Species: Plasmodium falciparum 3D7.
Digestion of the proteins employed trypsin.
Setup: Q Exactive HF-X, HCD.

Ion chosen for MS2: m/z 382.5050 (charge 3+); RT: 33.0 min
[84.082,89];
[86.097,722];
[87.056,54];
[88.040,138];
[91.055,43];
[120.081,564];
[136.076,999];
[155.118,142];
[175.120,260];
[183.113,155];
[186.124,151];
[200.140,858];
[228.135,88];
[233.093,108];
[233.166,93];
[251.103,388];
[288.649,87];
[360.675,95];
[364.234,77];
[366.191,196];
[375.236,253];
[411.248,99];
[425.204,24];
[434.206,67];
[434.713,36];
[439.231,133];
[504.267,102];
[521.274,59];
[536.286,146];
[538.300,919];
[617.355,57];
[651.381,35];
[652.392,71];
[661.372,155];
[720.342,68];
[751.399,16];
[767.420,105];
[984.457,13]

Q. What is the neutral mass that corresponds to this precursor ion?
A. With 1.00728 as the proton mass, (m/z − 1.00728) × 3 = 1144.493 Da.

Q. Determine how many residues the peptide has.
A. It contains 9 residues.

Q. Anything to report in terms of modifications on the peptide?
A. No modifications to list.

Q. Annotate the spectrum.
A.
175.120  y1 +R
439.231  y3 +TY
288.649  y4²⁺ +H
720.342  y6 +GS
360.675  y6²⁺
434.206  y7²⁺ +F
425.204  y7-H2O²⁺
88.040  a1
251.103  a2
120.081  imm. F
136.076  imm. Y

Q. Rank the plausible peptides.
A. DYFGSHTYR (almost certain)

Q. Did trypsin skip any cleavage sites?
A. Zero.

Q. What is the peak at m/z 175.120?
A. m/z 175.120, ion y1, the last residue (R), charge 1+.